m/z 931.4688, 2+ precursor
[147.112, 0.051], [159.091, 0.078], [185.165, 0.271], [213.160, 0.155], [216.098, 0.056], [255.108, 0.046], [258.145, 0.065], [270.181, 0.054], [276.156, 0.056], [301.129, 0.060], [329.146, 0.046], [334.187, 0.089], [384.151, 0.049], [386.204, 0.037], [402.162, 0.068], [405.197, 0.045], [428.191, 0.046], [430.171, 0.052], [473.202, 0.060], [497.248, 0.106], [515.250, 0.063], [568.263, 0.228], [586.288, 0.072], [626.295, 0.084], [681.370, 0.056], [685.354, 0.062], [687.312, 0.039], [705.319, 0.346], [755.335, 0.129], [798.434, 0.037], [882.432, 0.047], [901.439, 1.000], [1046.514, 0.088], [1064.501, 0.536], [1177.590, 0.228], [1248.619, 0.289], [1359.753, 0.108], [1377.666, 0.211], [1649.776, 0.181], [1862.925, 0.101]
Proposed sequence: VLGSQEALYPVHYEEK (almost certain)
Calculated monoisotopic mass: 1860.9258 Da
Intensity explained: 85%
Backbone bonds with an ion: 12 of 15
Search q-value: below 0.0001
Protein: Amine oxidase [flavin-containing] A (Maoa, P21396)
Residues: 380-395
Species: Rattus norvegicus
Neutral mass: 1860.923 Da
Stretches of unproven order: V1-L2, S4-Q5, P10-V11
Peak labels: 147.112 -> y1 | 276.156 -> y2 | 405.197 -> y3 | 568.263 -> y4 | 705.319 -> y5 | 901.439 -> y7 | 1064.501 -> y8 | 1177.590 -> y9 | 1248.619 -> y10 | 1377.666 -> y11 | 1649.776 -> y14 | 213.160 -> b2 | 270.181 -> b3 | 685.354 -> b7 | 798.434 -> b8 | 258.145 -> y2-H2O | 687.312 -> y5-H2O | 185.165 -> a2 | 216.098 -> int(SQ) | 301.129 -> int(HY) | 329.146 -> int(QEA) | 334.187 -> int(PVH) | 386.204 -> int(LGSQ) | 402.162 -> int(GSQE) | 430.171 -> int(HYE) | 497.248 -> int(YPVH) | 626.295 -> int(PVHYE) | 755.335 -> int(PVHYEE)

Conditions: Material from Rattus norvegicus was analysed. Proteolysis: trypsin. The instrument was Q Exactive.